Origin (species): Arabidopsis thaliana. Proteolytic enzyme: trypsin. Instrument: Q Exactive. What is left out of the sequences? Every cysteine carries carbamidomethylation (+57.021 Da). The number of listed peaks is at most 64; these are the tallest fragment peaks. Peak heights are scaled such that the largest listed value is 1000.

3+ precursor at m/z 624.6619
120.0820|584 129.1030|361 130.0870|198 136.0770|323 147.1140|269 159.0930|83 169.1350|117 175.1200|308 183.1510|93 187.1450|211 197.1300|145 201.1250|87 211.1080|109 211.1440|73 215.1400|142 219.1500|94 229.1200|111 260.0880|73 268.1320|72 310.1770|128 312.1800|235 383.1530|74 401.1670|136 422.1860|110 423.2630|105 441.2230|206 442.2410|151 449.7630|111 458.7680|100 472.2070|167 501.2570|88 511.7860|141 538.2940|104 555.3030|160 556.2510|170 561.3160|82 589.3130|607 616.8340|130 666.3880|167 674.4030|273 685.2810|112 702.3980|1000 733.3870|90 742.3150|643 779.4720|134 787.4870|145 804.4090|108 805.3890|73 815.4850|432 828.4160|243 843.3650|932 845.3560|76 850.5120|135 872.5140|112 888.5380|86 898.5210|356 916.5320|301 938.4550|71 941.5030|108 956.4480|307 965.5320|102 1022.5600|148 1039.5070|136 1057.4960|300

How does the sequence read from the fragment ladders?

The neutral mass is 1870.964 Da for the 3+ precursor at m/z 624.6619.

For the y series, read from the C-terminus and start from water plus a proton (19.018):
y1 175.1200: +156.1022 = R
y2 312.1800: +137.0600 = H
y3 441.2230: +129.0430 = E
y4 556.2510: +115.0280 = D
y ion 742.3150: +186.0640 = possibly W, or A + D, or E + G
y ion 843.3650: +101.0500 = T
y ion 956.4480: +113.0830 = L/I
y ion 1057.4960: +101.0480 = T
Step from the last y ion to MH+: 814.48 = an unresolved gap

b series, reading in from the N-terminus, initial value a proton (1.007):
b ion 442.2410: +441.2337 = an unresolved gap
b ion 589.3130: +147.0720 = F
b ion 702.3980: +113.0850 = L/I
b ion 815.4850: +113.0870 = L/I
b ion 916.5320: +101.0470 = T

The steps fix [441.2337]FLLTLT[186.0640]DEHR, where a mass stands for residues that they leave open. L is written for L/I.

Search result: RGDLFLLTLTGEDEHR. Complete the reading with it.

441.2337 = RGDL (calculated 441.234)
186.0640 = GE (calculated 186.064)
The peptide's calculated mass is 1870.954 Da.

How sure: firm
Fragment matches: 702.3980 b6, 843.3650 y7, 742.3150 y6, 589.3130 b5, 120.0820 Imm-F, 815.4850 b7, 898.5210 b8-H2O, 175.1200 y1, 956.4480 y8, 916.5320 b8, 1057.4960 y9, 674.4030 a6, 312.1800 y2, 187.1450 internal LT-CO, 441.2230 y3, 556.2510 y4, 442.2410 b4, 197.1300 internal LT-H2O, 787.4870 a7, 215.1400 internal LT, 229.1200 internal DL, 449.7630 b8-H2O++, 422.1860 y7++, 458.7680 b8++, 201.1250 internal DL-CO, 888.5380 a8, 561.3160 a5